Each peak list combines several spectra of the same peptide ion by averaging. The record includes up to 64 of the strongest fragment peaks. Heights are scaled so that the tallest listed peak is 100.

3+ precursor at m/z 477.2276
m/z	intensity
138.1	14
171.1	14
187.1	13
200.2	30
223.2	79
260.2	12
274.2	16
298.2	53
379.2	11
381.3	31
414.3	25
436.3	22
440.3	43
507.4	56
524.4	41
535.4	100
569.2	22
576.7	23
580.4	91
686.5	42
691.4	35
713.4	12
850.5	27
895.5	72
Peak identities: 580.4 y5, 895.5 y7, 535.4 b4, 850.5 b6, 576.7 b9^2, 260.2 y2-H2O, 524.4 b8-H2O^2, 223.2 a2
Rank 1: HLFHWESQSMK
Confidence: probable
Mods: none
Theoretical neutral mass: 1428.6609 Da
Share of listed intensity explained: 50%
Residues whose order the peaks leave open: H1-H4, W5-E6, S7-S9, M10-K11

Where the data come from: Sampled organism(s): Zea mays. Peptide fragmentation: HCD. Fragment masses are of low resolution, good to about 0.5 m/z.